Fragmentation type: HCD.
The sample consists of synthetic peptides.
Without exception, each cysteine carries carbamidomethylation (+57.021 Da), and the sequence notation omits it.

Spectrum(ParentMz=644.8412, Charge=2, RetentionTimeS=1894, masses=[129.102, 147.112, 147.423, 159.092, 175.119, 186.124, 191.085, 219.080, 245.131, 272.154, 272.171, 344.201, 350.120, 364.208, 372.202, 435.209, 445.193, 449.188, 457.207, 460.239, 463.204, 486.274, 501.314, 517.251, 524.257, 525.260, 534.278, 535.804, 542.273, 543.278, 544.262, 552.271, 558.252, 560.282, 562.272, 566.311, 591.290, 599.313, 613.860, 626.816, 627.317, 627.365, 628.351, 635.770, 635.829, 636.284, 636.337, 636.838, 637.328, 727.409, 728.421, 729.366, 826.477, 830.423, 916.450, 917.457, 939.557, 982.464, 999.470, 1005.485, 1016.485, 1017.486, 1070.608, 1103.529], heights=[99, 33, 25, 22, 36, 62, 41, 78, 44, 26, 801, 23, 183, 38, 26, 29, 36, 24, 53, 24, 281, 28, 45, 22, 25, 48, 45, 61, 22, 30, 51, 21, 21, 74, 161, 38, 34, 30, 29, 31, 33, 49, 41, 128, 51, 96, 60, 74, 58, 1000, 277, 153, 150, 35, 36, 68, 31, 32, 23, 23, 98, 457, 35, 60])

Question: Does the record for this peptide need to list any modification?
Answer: No modifications to list.

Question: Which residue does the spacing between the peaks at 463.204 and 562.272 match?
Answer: Delta = 99.068; match: valine (V) (residue mass 99.068).

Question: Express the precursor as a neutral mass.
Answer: 1287.668 Da, where the mass equals 2 times (m/z − 1.00728).

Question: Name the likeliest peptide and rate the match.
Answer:
* SMMLVPEPTRK (0.99)

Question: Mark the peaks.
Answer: [(147.112, "y1+"), (501.314, "y4+"), (727.409, "y6+"), (364.208, "y6++"), (826.477, "y7+"), (939.557, "y8+"), (1070.608, "y9+"), (535.804, "y9++"), (219.080, "b2+"), (350.120, "b3+"), (463.204, "b4+"), (562.272, "b5+"), (129.102, "y1-H2O+"), (445.193, "b4-H2O+"), (544.262, "b5-H2O+"), (191.085, "a2+"), (435.209, "a4+"), (534.278, "a5+"), (635.829, "parent-H2O++"), (344.201, "internal-MLV")]
Looks chimeric with: GKWSTPPFDPR (2+), giving y1+ 175.119, b2+ 186.124, y2+ 272.171, b3+ 372.202, b5+ 560.282, y8+ 916.450, b9+ 1016.485